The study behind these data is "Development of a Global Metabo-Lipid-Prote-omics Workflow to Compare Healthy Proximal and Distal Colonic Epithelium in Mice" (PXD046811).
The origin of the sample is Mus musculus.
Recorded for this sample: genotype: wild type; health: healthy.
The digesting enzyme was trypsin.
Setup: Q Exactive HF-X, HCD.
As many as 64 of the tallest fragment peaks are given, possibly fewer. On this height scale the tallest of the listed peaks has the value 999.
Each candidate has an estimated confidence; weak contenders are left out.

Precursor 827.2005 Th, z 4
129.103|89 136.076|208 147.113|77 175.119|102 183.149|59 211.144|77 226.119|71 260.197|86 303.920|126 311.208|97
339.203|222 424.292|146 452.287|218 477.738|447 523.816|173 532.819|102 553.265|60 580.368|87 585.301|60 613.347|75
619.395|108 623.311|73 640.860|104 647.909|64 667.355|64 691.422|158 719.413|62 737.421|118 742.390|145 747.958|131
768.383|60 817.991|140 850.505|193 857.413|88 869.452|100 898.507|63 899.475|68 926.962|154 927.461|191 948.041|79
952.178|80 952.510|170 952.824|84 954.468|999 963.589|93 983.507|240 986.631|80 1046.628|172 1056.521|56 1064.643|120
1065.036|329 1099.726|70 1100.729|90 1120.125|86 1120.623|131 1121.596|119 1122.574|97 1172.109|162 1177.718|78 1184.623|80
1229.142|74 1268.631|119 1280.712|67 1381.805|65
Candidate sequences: {"LPAGLPTSLLTLYLDNNKISNIPDEYFKR": "near certain"}
Mods: none | Precursor mass error: +0.7 ppm | Intensity explained: 67% | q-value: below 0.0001 | Protein match: Lumican (Lum, P51885) | Position in protein: 199-227 | Precursor neutral mass: 3304.773 Da | Order not shown by the fragments: L1-P2, A3-G4, P6-S8, N16-I19, S20-N21, Y26-K28
Ion assignments: 136.08 Imm-Y | 175.12 y(1) | 183.15 a(2) | 211.14 b(2) | 226.12 int(PAG) | 311.21 a(4) | 339.20 b(4) | 424.29 a(5) | 452.29 b(5) | 477.74 y(7)^2 | 613.35 y(4) | 719.41 b(8)-H2O | 737.42 b(8) | 742.39 y(5) | 850.51 b(9) | 857.41 y(6) | 869.45 y(14)^2 | 926.96 y(15)^2 | 927.46 y(15)^2 isotope | 952.18 y(24)^3 | 952.51 y(24)^3 isotope | 954.47 y(7) | 963.59 b(10) | 983.51 y(16)^2 | 1046.63 b(11)-H2O | 1056.52 y(17)-NH3^2 | 1064.64 b(11) | 1065.04 y(17)^2 | 1120.13 b(21)^2 | 1120.62 b(21)^2 isotope | 1172.11 y(19)^2 | 1177.72 b(12) | 1268.63 y(10)